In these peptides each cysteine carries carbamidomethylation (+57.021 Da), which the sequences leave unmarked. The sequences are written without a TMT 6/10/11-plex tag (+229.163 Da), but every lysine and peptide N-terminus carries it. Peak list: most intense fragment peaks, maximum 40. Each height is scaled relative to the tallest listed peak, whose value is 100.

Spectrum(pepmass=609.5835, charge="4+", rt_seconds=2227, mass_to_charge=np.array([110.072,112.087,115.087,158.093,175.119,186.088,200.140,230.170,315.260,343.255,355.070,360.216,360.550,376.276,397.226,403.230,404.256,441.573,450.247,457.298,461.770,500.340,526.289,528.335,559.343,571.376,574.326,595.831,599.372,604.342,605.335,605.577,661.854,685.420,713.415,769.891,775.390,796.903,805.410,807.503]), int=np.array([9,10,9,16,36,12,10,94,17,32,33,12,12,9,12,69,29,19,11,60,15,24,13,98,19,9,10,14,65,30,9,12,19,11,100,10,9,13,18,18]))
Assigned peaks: 175.12 (y(1)) | 450.25 (y(4)) | 807.50 (y(5)) | 404.26 (y(5)++) | 461.77 (y(6)++) | 360.22 (y(7)+++) | 604.34 (y(8)++) | 403.23 (y(8)+++) | 661.85 (y(9)++) | 441.57 (y(9)+++) | 769.89 (y(11)++) | 805.41 (y(12)++) | 343.26 (b(1)) | 457.30 (b(2)) | 528.34 (b(3)) | 599.37 (b(4)) | 713.42 (b(5)) | 158.09 (y(1)-NH3) | 595.83 (y(8)-NH3++) | 796.90 (y(12)-NH3++) | 315.26 (a(1)) | 500.34 (a(3)) | 571.38 (a(4)) | 685.42 (a(5)) | 186.09 (int. NA) | 112.09 (imm(R-NH3)) | 230.17 (intact tag) | 360.55 (y(7)+++ iso1)
Ranking:
* INAANIATDDERDKFAGR, probability 0.99
Modifications: only the fixed ones
Calculated monoisotopic mass: 2434.2970 Da
Bond coverage: 14 of 17
Precursor neutral mass: 2434.305 Da

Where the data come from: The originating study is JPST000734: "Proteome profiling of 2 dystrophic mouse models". Source organism: Mus musculus. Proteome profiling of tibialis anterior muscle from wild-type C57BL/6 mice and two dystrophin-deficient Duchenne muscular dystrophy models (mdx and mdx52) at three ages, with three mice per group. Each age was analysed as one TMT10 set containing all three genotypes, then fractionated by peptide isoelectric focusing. Recorded for this sample: strain: C57BL/6 background; material: tibialis anterior muscle; health: mixed: healthy and Duchenne muscular dystrophy models; time: 16 weeks of age; multiplexed genotypes: wild type, mdx, mdx52 (3 mice each); fraction: IEF fraction 66. Digestion: trypsin. The instrument in this experiment was Q Exactive; ions were fragmented by HCD.